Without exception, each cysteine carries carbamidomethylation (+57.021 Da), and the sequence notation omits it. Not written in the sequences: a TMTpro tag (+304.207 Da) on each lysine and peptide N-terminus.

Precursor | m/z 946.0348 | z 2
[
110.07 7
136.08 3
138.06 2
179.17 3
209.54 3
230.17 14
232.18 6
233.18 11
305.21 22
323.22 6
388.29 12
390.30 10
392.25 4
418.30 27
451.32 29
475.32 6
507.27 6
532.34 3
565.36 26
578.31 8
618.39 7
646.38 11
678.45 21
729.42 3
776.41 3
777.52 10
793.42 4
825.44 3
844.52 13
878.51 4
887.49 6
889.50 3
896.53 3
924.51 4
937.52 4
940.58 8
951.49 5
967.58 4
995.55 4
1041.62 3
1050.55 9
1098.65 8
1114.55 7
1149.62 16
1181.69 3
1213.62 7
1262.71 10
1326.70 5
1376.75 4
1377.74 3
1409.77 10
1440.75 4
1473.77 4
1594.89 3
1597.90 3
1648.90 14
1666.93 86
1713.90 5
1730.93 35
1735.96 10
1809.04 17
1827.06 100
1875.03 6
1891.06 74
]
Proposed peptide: LGGNM[+15.9949]GTYVINK
Conf.: confident, 99%
Mods: oxidation on M5
Chemical formula: C71[13C]14H141N17[15N]4O24S
Mass error: +1.1 ppm
Backbone bonds with an ion: 11 of 11
Species: Python bivittatus
Precursor neutral mass: 1890.055 Da
Stretches of unproven order: none
Peak labels:
Y immonium: 136.08
cleaved tag: 305.21
a1: 390.30
b1: 418.30
y1: 451.32
b2: 475.32
b3: 532.34
y2: 565.36
a4: 618.39
b4: 646.38
y3: 678.45
b5-CH4SO: 729.42
y4: 777.52
b5: 793.42
b7-CH4SO: 887.49
prec-NH3++: 937.52
y5: 940.58
b7: 951.49
y6: 1041.62
b8-CH4SO: 1050.55
y7: 1098.65
b8: 1114.55
b9-CH4SO: 1149.62
y8-CH4SO: 1181.69
b9: 1213.62
b10-CH4SO: 1262.71
b10: 1326.70
b11-CH4SO: 1376.75
y11-CH4SO: 1409.77
b11: 1440.75
y11: 1473.77
prec: 1891.06

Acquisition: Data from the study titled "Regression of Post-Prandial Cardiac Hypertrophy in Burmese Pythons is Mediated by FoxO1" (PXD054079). Biological source: Python bivittatus. Recorded for this sample: material: heart ventricle tissue; mixed: pooled feeding timepoints (TMT multiplex). Peptides were produced with trypsin as the protease. Measured on Q Exactive HF-X. Multiply charged fragments may be listed at their singly charged m/z, since the data were charge-deconvoluted.